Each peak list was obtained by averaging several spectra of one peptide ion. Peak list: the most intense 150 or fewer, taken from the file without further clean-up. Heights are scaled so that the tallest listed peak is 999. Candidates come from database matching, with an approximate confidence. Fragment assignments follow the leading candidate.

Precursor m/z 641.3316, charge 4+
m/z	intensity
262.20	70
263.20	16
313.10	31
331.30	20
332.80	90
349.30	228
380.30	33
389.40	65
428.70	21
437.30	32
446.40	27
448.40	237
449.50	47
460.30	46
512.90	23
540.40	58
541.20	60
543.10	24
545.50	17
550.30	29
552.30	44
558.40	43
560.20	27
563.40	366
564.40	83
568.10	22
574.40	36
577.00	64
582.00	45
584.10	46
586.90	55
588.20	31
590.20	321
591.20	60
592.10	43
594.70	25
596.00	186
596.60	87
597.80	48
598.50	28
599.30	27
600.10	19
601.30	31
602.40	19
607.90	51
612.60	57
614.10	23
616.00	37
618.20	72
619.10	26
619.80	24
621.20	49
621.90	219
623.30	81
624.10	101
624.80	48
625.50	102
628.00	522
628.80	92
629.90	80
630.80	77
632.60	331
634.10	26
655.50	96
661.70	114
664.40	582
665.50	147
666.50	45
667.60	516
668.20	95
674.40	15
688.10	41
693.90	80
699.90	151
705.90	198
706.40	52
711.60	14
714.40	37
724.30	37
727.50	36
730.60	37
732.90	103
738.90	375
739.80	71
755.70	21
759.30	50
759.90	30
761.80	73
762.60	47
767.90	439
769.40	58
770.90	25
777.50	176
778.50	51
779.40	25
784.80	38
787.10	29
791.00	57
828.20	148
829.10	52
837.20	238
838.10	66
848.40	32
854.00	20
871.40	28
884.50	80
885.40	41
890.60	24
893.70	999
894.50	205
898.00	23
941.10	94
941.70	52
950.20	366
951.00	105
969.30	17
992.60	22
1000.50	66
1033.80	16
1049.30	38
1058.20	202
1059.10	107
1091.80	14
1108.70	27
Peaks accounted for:
y2	262.20
y3	349.30
y4	448.40
y5	563.40
y6	664.40
y6^2	332.80
y7	777.50
y8	890.60
y16^2	854.00
b16^2	837.20
b17^2	893.70
b18^2	950.20
b19^3	667.60
b20^2	1058.20
b21^3	738.90
b22^3	767.90
b5-H2O	460.30
b16-H2O^2	828.20
b17-H2O^2	884.50
b18-H2O^2	941.10
y4 13C	449.50
y5 13C	564.40
y6 13C	665.50
y7 13C	778.50
Candidate: GTTAFSYKLKQSDSGTLITDVSSR
Estimated confidence: confident, 99%
Theoretical neutral mass: 2561.2973 Da; From protein: Vitellogenin-2 (VTG2, P02845); Location: 216-239; Protein's organism: Gallus gallus; Residues whose order the peaks leave open: G1-K8, L9-T16, S23-R24

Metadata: This sample is of Gallus gallus origin. The fragmentation method was CID. Fragment m/z values are accurate only to about 0.5.